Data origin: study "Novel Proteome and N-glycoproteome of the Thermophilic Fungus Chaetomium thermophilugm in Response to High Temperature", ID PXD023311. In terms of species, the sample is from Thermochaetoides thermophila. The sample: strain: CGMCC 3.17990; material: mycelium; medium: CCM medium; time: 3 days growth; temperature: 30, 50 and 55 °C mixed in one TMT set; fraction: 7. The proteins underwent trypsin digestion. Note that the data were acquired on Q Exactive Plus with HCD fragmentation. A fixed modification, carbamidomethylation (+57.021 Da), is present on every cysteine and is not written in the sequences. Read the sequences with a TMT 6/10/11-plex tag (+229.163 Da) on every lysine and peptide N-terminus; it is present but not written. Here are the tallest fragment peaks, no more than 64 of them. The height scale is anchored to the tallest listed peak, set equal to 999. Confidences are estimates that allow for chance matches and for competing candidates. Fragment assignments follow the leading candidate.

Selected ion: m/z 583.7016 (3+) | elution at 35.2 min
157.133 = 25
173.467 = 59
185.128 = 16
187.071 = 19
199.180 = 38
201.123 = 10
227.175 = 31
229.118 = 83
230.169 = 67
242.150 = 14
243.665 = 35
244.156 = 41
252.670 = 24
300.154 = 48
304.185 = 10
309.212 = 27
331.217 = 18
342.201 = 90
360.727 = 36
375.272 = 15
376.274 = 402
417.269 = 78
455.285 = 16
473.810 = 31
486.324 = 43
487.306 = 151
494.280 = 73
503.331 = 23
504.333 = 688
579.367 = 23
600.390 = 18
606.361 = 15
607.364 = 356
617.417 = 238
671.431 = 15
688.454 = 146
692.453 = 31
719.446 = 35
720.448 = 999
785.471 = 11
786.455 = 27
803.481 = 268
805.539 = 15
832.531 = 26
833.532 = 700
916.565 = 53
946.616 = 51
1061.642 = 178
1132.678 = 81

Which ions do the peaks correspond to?
720.448 -> b4; 833.532 -> b5; 504.333 -> y2; 376.274 -> y1; 607.364 -> b3; 803.481 -> y5; 617.417 -> y3; 1061.642 -> b7; 487.306 -> y2-NH3; 688.454 -> y4; 342.201 -> int. LID; 229.118 -> int. ID; 1132.678 -> b8; 494.280 -> b2; 230.169 -> tag ion; 916.565 -> y6; 946.616 -> b6; 300.154 -> int. IDA; 486.324 -> y2-H2O; 244.156 -> y2-NH3++; 199.180 -> int. LL-CO; 692.453 -> a4; 227.175 -> int. LL; 786.455 -> y5-NH3; 309.212 -> y3++; 157.133 -> int. AL-CO; 252.670 -> y2++; 579.367 -> a3; 187.071 -> int. DA; 331.217 -> b1; 600.390 -> y3-NH3; 455.285 -> int. LLID; 185.128 -> int. AL; 671.431 -> y4-NH3; 805.539 -> a5; 242.150 -> int. LQ; 785.471 -> y5-H2O; 201.123 -> int. ID-CO

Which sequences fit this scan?
TYLLLIDALQK (99%)

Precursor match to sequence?
The error is -1.4 ppm relative to the theoretical m/z of 583.7024.

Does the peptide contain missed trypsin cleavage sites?
No site was missed.

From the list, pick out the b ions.
b1, b2, b3, b4, b5, b6, b7 and b8.